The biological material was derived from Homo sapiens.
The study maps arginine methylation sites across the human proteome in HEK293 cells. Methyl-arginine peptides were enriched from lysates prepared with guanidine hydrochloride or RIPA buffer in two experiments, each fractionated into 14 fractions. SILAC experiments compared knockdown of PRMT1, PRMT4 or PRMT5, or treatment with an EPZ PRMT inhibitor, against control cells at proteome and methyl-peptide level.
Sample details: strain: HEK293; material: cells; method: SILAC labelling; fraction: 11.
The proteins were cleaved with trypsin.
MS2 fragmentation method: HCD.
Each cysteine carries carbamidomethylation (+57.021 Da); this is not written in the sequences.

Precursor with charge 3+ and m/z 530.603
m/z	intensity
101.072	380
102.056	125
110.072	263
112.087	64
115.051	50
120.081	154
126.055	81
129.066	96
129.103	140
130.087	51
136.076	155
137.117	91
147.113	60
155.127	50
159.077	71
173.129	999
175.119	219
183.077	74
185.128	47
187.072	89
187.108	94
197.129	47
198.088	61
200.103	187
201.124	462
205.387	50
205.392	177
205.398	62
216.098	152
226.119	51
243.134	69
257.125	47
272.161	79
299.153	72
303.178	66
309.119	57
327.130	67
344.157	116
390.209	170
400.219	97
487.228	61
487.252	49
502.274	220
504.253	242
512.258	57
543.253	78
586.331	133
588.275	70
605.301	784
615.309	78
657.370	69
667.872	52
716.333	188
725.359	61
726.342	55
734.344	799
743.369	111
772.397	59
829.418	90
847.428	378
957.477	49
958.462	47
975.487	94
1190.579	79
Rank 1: TVAQSQQLETNSQR
Estimated probability: 99%
Mods: none | Elemental formula: C63H108N22O26 | Share of listed intensity explained: 70% | Bond coverage: 12 of 13 | Protein match: Replication factor C subunit 3 (RFC3, P40938) | Order not fixed by the main ion series: T1-V2
Matched peaks: 173.129 is a2; 734.344 is y6; 605.301 is y5; 201.124 is b2; 101.072 is Imm-Q; 847.428 is y7; 504.253 is y4; 175.119 is y1; 716.333 is y6-H2O; 200.103 is AQ internal; 390.209 is y3; 216.098 is QS internal; 102.056 is Imm-E; 344.157 is QSQ internal; 743.369 is b7; 400.219 is b4; 975.487 is y8; 829.418 is y7-H2O; 272.161 is b3; 1190.579 is y10; 615.309 is b6; 588.275 is y5-NH3; 243.134 is LE internal; 303.178 is y2; 112.087 is Imm-R-NH3; 487.228 is y4-NH3; 725.359 is b7-H2O; 198.088 is QS-H2O internal; 726.342 is b7-NH3; 487.252 is b5; 957.477 is y8-H2O; 958.462 is y8-NH3; 257.125 is QQ internal